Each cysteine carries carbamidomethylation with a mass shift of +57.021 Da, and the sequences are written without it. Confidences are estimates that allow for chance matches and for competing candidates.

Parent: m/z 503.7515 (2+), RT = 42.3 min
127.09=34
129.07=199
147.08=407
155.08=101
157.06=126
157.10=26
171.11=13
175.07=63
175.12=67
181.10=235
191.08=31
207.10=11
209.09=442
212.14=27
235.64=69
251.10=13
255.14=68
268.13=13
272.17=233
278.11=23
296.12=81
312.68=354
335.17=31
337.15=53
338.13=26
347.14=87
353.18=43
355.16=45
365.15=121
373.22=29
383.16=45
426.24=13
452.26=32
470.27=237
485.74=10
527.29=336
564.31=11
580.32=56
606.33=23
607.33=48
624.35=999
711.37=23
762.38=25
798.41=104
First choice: [-17.0265]-QPSSPGPTPR (near certain, 99%)
PTMs: cyclisation to pyroglutamate on the N-terminus; Formula: C43H67N13O15; Theoretical neutral mass: 1005.4880 Da; Intensity explained: 86%; Cleavages seen: 8 of 9; Organism: Homo sapiens; Order not fixed by the main ion series: Q1-P2
Identified fragments:
mz,ion
127.09,int(PG-CO)
147.08,int(SS-CO)
155.08,int(PG)
157.06,int(SS-H2O)
175.07,int(SS)
175.12,y1+
181.10,a2+
191.08,b2-H2O+
209.09,b2+
255.14,y2-NH3+
268.13,a3+
272.17,y2+
278.11,b3-H2O+
296.12,b3+
312.68,y6++
353.18,int(PGPT)
355.16,a4+
365.15,b4-H2O+
373.22,y3+
383.16,b4+
452.26,y4-H2O+
470.27,y4+
527.29,y5+
606.33,y6-H2O+
607.33,y6-NH3+
624.35,y6+
798.41,y8+

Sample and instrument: Derived from Homo sapiens. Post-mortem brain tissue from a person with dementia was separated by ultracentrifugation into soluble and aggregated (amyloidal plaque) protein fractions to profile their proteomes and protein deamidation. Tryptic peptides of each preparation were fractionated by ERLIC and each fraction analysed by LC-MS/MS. Recorded for this sample: run type: fraction series; material: post-mortem brain tissue; clinical group: dementia; fraction: ERLIC fraction 09. Enzyme used for proteolysis: trypsin. The fragmentation method was HCD.